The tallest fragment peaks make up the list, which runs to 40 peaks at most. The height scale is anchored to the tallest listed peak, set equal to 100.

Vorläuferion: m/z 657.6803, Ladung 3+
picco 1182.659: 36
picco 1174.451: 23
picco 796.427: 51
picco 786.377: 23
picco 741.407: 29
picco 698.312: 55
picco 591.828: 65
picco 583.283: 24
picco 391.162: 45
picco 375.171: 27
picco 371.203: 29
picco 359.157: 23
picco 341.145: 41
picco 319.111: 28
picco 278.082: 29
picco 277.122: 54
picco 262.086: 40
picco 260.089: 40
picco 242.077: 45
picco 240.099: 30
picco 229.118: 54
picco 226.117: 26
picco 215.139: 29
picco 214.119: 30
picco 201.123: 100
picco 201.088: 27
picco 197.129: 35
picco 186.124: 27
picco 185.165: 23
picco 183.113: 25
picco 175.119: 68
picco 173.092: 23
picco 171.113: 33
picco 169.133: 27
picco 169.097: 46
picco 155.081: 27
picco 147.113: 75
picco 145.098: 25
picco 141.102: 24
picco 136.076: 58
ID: IM[Dioxidation]NVIGEPIDERGPIASK 0.40 or another sequence or form 0.60
Assigned peaks: y1 = 147.113; y11 = 1182.659; y11^2 = 591.828; y14^2 = 741.407; b2 = 277.122; b3 = 391.162; y4-NH3^2 = 201.123

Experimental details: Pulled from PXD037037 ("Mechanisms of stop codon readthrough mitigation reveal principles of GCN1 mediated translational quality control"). Organisms in this study: Caenorhabditis elegans and Homo sapiens. The digesting enzyme was trypsin. Run on Q Exactive HF, fragmented with HCD.